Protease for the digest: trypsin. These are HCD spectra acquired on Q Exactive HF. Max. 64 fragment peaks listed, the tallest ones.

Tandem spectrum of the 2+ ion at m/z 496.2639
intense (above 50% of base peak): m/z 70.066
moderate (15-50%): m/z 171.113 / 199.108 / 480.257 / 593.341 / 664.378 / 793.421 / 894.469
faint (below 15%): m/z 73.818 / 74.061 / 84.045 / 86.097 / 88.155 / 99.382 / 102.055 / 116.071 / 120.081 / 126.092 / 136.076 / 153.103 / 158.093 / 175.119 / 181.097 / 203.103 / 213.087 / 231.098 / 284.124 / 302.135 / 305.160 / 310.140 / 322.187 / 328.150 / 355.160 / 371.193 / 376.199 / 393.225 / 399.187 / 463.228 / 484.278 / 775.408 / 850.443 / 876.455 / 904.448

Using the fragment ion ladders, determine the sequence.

The 2+ precursor ion, m/z 496.2639, has neutral mass 990.513 Da.

y ladder as read from the C-terminus, with water plus a proton (19.018) as the base:
y1 175.119: +156.101 = R
y2 322.187: +147.068 = F
y3 393.225: +71.038 = A
y4 480.257: +87.032 = S
y5 593.341: +113.084 = L/I
y6 664.378: +71.037 = A
y7 793.421: +129.043 = E
y8 894.469: +101.048 = T
End of the y ladder to MH+: 97.05 = P

b series, read from the N-terminus, beginning at a proton (1.007):
b2 199.108: +198.101 = a gap that fits P + T (order open)
b3 328.150: +129.042 = E
b4 399.187: +71.037 = A

Record: peptide PTEALSAFR, matched; mass 990.513 Da, calculated. Caveat: nothing in these steps tells L from I.

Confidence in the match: very high, 99%
Fragment assignments: 70.066 = imm(P), 74.061 = imm(T), 84.045 = imm(E-H2O), 86.097 = imm(L/I), 102.055 = imm(E), 120.081 = imm(F), 158.093 = y1-NH3, 171.113 = a2, 175.119 = y1, 181.097 = b2-H2O, 199.108 = b2, 203.103 = internal TE-CO, 213.087 = internal TE-H2O, 231.098 = internal TE, 284.124 = internal TEA-H2O, 302.135 = internal TEA, 305.160 = y2-NH3, 310.140 = b3-H2O, 322.187 = y2, 328.150 = b3, 371.193 = a4, 376.199 = y3-NH3, 393.225 = y3, 399.187 = b4, 463.228 = y4-NH3, 480.257 = y4, 593.341 = y5, 664.378 = y6, 775.408 = y7-H2O, 793.421 = y7, 876.455 = y8-H2O, 894.469 = y8